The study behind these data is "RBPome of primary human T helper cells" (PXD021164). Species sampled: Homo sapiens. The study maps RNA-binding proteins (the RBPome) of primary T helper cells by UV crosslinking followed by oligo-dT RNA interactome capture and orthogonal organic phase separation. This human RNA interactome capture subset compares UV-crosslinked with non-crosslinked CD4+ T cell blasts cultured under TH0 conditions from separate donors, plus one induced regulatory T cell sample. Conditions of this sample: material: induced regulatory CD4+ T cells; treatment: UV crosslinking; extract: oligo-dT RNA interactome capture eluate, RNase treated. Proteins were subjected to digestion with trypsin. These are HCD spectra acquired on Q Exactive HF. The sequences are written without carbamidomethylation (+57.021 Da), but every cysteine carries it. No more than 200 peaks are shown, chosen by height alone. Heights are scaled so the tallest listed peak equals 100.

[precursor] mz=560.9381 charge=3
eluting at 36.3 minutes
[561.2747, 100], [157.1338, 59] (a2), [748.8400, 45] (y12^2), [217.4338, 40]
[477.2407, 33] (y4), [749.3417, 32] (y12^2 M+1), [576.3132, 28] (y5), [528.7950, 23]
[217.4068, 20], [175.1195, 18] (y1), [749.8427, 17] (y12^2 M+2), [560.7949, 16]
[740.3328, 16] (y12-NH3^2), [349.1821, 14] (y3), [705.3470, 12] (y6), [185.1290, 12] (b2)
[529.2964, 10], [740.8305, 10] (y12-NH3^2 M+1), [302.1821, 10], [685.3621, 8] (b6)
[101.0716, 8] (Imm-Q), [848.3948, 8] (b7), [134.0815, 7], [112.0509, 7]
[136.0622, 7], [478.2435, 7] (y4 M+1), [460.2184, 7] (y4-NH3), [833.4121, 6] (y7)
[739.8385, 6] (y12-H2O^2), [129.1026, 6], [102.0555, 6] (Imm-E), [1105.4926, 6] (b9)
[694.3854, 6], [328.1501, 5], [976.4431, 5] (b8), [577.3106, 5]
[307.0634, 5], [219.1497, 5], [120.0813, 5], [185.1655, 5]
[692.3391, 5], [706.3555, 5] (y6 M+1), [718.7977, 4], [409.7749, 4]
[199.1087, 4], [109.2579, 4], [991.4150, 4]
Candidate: ALSRQEM(diox)QEVQSSR (confidence 90%)
Elemental formula: C65H113N23O27S; Theoretical neutral mass: 1679.7897 Da; Share of listed intensity explained: 54%; Bonds covered: 8 of 13; Organism: Homo sapiens; Residues whose order the peaks leave open: A1-L2, S3-E6